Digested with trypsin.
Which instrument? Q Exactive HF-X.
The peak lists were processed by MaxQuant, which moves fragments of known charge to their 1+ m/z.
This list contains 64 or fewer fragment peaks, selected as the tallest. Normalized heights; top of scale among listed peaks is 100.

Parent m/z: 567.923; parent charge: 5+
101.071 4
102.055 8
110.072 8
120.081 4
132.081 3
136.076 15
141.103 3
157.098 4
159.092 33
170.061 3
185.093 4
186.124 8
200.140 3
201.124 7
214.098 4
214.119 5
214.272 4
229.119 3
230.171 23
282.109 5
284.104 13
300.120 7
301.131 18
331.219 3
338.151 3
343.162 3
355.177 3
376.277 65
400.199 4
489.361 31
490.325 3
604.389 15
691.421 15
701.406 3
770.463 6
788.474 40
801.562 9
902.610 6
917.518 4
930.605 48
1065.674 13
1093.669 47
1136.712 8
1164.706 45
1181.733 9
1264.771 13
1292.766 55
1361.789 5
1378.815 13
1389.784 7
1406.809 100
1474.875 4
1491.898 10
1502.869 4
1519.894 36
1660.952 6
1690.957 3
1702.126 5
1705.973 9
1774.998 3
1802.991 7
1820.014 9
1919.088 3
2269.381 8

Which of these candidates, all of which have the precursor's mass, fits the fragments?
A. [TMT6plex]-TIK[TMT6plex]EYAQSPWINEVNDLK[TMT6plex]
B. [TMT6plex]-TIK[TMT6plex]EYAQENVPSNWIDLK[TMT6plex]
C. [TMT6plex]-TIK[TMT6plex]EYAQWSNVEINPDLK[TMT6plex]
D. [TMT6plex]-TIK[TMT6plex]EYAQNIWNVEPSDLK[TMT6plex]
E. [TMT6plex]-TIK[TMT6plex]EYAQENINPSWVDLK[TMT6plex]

D, sequence [TMT6plex]-TIK[TMT6plex]EYAQNIWNVEPSDLK[TMT6plex].

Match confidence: 99%
Fragment annotation:
1406.809 b8
376.277 y1
1292.766 b7
930.605 b4
1093.669 b5
1164.706 b6
788.474 y5
1519.894 b9
159.092 immonium W
489.361 y2
230.171 tag ion
301.131 internal-WN
604.389 y3
691.421 y4
136.076 immonium Y
1264.771 a7
1378.815 a8
1065.674 a5
1491.898 a9
1705.973 b10
801.562 b3
1820.014 b11
1136.712 a6
102.055 immonium E
186.124 internal-NV-CO
300.120 internal-PSD
201.124 internal-VE-CO
1389.784 b8-NH3
1802.991 b11-NH3
770.463 y5-H2O
902.610 a4
214.119 internal-NV
282.109 internal-PSD-H2O
157.098 internal-PS-CO
400.199 internal-WNV
1502.869 b9-NH3
101.071 immonium Q
917.518 y6
185.093 internal-PS
331.219 b1
343.162 internal-NVE
1919.088 b12
229.119 internal-VE